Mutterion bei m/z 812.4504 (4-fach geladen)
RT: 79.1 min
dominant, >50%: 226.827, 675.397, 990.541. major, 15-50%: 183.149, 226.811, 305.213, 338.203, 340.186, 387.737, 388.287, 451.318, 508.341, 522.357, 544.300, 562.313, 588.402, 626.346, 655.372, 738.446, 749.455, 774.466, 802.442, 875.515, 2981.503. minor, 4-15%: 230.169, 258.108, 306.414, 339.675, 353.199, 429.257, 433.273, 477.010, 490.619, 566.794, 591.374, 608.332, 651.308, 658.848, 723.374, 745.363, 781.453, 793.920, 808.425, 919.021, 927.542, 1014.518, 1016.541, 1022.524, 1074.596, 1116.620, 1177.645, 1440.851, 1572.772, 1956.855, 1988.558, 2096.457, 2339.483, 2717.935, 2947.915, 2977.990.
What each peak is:
451.318 y1 +K(tmtpro)
508.341 y2 +G
655.372 y3 +M(ox)
802.442 y4 +F
781.453 y8++
433.273 b1 +(tmtpro)-Q
562.313 b2 +E
675.397 b3 +I
774.466 b4 +V
875.515 b5 +T
990.541 b6 +D
1116.620 b14++
591.374 y3-CH4SO
738.446 y4-CH4SO
749.455 y8-CH4SO++
1177.645 y15-H2O++
544.300 b2-H2O
258.108 int. EQ
340.186 int. PLE
305.213 cleaved tag
First choice: (tmtpro)-QEIVTDPLEQEVNK(tmtpro)NVFM(ox)GK(tmtpro), confident, 99%
Calculated monoisotopic mass: 3245.7788 Da
Explained intensity: 49%
Bond coverage: 12 of 19
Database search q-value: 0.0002
Neutral mass: 3245.772 Da

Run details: Cleaved with trypsin. MS/MS acquired on Orbitrap Fusion Lumos.